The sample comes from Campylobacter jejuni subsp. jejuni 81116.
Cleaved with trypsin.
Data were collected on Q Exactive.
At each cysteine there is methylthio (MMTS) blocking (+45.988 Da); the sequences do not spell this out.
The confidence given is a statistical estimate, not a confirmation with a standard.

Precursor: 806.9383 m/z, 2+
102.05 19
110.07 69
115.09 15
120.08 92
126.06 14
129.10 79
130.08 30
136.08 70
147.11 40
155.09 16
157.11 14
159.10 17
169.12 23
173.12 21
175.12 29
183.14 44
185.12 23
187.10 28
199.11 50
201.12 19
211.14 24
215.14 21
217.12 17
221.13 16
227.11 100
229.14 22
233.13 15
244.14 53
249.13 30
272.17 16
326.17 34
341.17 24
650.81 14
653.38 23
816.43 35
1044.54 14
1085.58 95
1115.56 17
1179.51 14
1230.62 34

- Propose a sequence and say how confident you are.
  VGILDADIYGPNIPR
Reliability: 0.99
Could also be: none

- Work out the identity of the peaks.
  175.12 -> y1 | 272.17 -> y2 | 653.38 -> y6 | 816.43 -> y7 | 1044.54 -> y9 | 1115.56 -> y10 | 1230.62 -> y11 | 136.08 -> Y immonium

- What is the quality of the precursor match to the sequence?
  The expected m/z is 806.9383, making the error 0.0 ppm.

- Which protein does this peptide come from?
  Iron-sulfur cluster carrier protein (CHQ01_04685, A0A5Y9JC40), residues 129 to 143 (shared; other genes: 26).

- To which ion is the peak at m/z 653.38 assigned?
  Ion: y6. m/z: 653.38. Corresponds to the last 6 residues (GPNIPR), charge 1+.

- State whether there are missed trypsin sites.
  No missed cleavages.